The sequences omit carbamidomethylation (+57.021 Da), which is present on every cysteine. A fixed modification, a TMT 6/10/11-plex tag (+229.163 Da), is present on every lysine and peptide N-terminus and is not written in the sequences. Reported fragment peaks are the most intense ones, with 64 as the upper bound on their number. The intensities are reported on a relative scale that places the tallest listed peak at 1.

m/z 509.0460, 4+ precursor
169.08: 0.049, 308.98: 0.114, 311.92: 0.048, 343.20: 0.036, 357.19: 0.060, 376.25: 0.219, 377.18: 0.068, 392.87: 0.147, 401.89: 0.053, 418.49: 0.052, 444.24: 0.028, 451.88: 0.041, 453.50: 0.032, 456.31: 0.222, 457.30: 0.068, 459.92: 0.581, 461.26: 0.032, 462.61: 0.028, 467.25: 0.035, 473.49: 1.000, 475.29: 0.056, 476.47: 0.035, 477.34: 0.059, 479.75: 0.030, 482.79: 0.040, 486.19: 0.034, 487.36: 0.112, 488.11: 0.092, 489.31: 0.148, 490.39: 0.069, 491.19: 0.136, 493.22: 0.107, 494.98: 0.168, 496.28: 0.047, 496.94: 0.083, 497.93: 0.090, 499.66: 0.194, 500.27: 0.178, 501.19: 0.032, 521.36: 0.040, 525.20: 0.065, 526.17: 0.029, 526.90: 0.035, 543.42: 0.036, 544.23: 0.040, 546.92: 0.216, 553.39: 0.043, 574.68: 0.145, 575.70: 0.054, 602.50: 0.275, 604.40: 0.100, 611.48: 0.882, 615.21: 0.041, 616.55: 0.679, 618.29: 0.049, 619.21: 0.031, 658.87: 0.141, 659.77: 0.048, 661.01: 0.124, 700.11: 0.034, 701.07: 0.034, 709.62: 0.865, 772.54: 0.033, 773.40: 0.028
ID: LLCPVETHHIDIK 0.99
Chemical formula: C86[13C]8H155N21[15N]2O24S; Theoretical neutral mass: 2032.1545 Da; Explained intensity: 52%; Cleavages seen: 11 of 12; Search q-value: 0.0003; Source protein: von Willebrand factor A domain-containing protein 8 (VWA8, A3KMH1); Species: Homo sapiens; Neutral mass: 2032.155 Da
What each peak is: 473.49 (y10+++) | 611.48 (y8++) | 709.62 (y10++) | 602.50 (y8-H2O++) | 456.31 (b2) | 376.25 (y1) | 546.92 (y7++) | 489.31 (y2) | 658.87 (b9++) | 661.01 (y9++) | 487.36 (y6-H2O++) | 604.40 (y3) | 377.18 (y1 M+1) | 457.30 (b2 M+1) | 496.28 (y6++) | 343.20 (b1)

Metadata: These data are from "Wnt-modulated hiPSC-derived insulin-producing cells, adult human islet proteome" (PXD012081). Source species: Homo sapiens. The sample: run type: fraction series; material: hiPSC-derived pancreatic endocrine cells and adult pancreatic islets (mixed in TMT pool); extract: basic pH reversed-phase peptide fraction. Peptides were generated by digestion with trypsin. Tandem mass spectra were obtained on Orbitrap Fusion by means of CID fragmentation. Fragment tolerance: 0.5 m/z.